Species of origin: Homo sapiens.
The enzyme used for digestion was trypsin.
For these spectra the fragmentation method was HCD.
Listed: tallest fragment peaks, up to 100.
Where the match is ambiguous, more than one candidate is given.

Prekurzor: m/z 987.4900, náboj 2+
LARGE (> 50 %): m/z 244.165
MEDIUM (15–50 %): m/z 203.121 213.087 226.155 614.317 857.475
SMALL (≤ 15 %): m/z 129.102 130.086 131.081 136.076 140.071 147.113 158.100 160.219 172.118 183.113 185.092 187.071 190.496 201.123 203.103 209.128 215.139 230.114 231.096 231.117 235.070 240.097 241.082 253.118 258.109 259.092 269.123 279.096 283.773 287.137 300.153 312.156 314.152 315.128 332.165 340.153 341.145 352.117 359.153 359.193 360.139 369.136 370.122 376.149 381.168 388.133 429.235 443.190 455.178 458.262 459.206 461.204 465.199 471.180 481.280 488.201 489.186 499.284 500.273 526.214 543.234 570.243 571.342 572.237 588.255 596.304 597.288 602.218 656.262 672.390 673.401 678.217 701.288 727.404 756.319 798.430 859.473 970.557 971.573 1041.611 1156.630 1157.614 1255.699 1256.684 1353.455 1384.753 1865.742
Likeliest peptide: MVTEQ[Deamidated]EVDAIGQTLVDPK (98%)
PTMs: deamidation on Q5 | Error: -0.4 ppm | Protein match: Deoxyhypusine hydroxylase (DOHH, Q9BU89) | Location: 1-18
Assigned peaks: 129.102: y1-H2O, 130.086: y1-NH3, 147.113: y1, 183.113: int. VT-H2O, 185.092: int. DP-CO, 187.071: int. DA, 201.123: int. VT, 203.103: int. TE-CO, 203.121: a2, 213.087: int. DP, 215.139: int. TL, 226.155: y2-H2O, 230.114: int. QT, 231.096: int. TE, 231.117: b2, 241.082: int. EQ[Deamidated]-H2O, 244.165: y2, 259.092: int. EQ[Deamidated], 269.123: int. GQT-H2O, 287.137: int. GQT, 300.153: int. DAI, 312.156: int. VDP, 314.152: b3-H2O, 332.165: b3, 359.193: y3, 360.139: int. TEQ[Deamidated], 370.122: int. EQ[Deamidated]E-H2O, 388.133: int. EQ[Deamidated]E, 429.235: int. TLVD, 443.190: b4-H2O, 458.262: y4, 459.206: int. VTEQ[Deamidated], 461.204: b4, 489.186: int. TEQ[Deamidated]E, 571.342: y5, 572.237: b5-H2O, 672.390: y6, 701.288: b6-H2O, 857.475: y8, 970.557: y9, 1041.611: y10, 1156.630: y11, 1255.699: y12, 1384.753: y13